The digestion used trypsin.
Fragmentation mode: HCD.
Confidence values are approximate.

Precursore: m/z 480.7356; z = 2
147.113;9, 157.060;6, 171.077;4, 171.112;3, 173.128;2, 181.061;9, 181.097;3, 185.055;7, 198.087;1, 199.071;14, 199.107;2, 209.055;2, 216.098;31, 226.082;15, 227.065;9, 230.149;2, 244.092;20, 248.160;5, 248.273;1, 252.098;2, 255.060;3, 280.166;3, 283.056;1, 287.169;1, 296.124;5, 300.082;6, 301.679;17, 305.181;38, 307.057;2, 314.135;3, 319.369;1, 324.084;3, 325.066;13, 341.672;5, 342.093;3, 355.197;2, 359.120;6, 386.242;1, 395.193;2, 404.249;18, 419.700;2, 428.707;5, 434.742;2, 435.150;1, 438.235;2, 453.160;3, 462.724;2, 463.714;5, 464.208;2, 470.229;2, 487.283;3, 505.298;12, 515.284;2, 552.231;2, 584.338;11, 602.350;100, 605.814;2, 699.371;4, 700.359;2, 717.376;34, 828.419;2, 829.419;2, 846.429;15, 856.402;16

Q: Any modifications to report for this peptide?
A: None to report.

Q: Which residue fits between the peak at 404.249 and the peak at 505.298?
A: Gap of 101.049 observed, consistent with residue mass 101.048 for threonine (T).

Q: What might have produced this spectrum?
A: NEDPTVGTK (99%)

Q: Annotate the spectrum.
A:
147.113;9 y1, 157.060;6 ?, 171.077;4 ?, 171.112;3 PT-CO internal, 173.128;2 ?, 181.061;9 ?, 181.097;3 PT-H2O internal, 185.055;7 ?, 198.087;1 ?, 199.071;14 ?, 199.107;2 PT internal, 209.055;2 ?, 216.098;31 a2, 226.082;15 b2-H2O, 227.065;9 b2-NH3, 230.149;2 y2-H2O, 244.092;20 b2, 248.160;5 y2, 248.273;1 ?, 252.098;2 ?, 255.060;3 ?, 280.166;3 ?, 283.056;1 ?, 287.169;1 y3-H2O, 296.124;5 DPT-H2O internal, 300.082;6 ?, 301.679;17 y6^2, 305.181;38 y3, 307.057;2 ?, 314.135;3 DPT internal, 319.369;1 ?, 324.084;3 ?, 325.066;13 ?, 341.672;5 ?, 342.093;3 b3-NH3, 355.197;2 PTVG internal, 359.120;6 b3, 386.242;1 y4-H2O, 395.193;2 ?, 404.249;18 y4, 419.700;2 ?, 428.707;5 ?, 434.742;2 ?, 435.150;1 ?, 438.235;2 ?, 453.160;3 ?, 462.724;2 ?, 463.714;5 ?, 464.208;2 ?, 470.229;2 ?, 487.283;3 y5-H2O, 505.298;12 y5, 515.284;2 ?, 552.231;2 ?, 584.338;11 y6-H2O, 602.350;100 y6, 605.814;2 ?, 699.371;4 y7-H2O, 700.359;2 ?, 717.376;34 y7, 828.419;2 ?, 829.419;2 ?, 846.429;15 ?, 856.402;16 ?

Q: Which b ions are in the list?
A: b2 and b3.

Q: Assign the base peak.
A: m/z 602.350 is assigned as y6, that is, the last 6 residues (PTVGTK), charge 1+.

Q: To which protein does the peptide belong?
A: Major outer membrane protein (Bd0427, Q6MQN4, Bdellovibrio bacteriovorus), residues 141 to 149.